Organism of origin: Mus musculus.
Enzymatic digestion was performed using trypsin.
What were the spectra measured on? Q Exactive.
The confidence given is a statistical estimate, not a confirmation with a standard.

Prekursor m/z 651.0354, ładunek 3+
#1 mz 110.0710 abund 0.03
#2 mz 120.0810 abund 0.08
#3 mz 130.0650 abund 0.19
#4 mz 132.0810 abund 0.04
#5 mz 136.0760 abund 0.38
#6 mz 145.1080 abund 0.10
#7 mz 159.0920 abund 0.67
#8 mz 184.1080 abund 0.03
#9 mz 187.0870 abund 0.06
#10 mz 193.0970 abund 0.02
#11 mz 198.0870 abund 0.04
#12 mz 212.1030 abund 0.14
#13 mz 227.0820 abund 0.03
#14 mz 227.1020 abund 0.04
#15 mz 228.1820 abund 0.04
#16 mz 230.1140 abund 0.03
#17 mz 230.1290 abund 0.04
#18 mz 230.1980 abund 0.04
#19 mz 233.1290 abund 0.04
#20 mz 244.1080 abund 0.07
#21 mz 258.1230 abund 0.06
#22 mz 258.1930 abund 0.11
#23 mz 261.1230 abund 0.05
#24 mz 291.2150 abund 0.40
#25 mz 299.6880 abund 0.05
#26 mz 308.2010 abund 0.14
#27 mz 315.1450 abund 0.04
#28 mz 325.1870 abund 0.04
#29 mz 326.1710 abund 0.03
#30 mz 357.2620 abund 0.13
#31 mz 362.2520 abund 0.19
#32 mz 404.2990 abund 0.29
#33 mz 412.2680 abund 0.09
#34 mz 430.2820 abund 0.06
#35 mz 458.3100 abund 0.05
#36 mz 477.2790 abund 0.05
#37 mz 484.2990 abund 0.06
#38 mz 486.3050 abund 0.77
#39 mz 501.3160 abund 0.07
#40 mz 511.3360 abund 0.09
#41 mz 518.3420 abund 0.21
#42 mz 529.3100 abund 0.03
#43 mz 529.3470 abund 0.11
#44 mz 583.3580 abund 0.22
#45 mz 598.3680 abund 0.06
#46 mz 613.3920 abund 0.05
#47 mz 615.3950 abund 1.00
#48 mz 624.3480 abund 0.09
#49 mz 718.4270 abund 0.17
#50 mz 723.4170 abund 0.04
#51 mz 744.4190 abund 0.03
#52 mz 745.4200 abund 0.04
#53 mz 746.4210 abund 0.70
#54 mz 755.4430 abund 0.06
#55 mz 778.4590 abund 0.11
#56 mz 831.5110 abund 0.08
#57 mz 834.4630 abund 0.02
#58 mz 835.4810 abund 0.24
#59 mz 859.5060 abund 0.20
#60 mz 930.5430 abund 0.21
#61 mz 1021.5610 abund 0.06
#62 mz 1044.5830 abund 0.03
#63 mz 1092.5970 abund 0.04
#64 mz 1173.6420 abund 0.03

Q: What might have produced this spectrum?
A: [+144.1021]-IVEPYIAWGYPNLK[+144.1021]
Assignment confidence: confident

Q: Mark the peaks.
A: 136.0760 imm. Y, 145.1080 whole tag, 159.0920 imm. W, 184.1080 int PN-28, 212.1030 int PN, 227.1020 int EP, 230.1290 int AW-28, 230.1980 a1, 233.1290 int PY-28, 244.1080 int WG, 258.1230 int AW, 258.1930 b1, 261.1230 int PY, 291.2150 y1, 299.6880 y4-17^2+, 308.2010 y4^2+, 315.1450 int AWG, 325.1870 int PNL, 326.1710 int VEP, 357.2620 b2, 404.2990 y2, 458.3100 a3, 486.3050 b3, 501.3160 y3-17, 518.3420 y3, 583.3580 b4, 598.3680 y4-17, 615.3950 y4, 718.4270 a5, 746.4210 b5, 778.4590 y5, 831.5110 a6, 835.4810 y6, 859.5060 b6, 930.5430 b7, 1021.5610 y7, 1092.5970 y8, 1173.6420 b9

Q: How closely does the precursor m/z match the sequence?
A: Theoretical m/z = 651.0359, thus error = -0.8 ppm.

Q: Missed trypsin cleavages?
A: None present.

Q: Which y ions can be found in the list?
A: y1, y2, y3, y4, y5, y6, y7 and y8.

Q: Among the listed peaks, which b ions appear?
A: b1, b2, b3, b4, b5, b6, b7 and b9.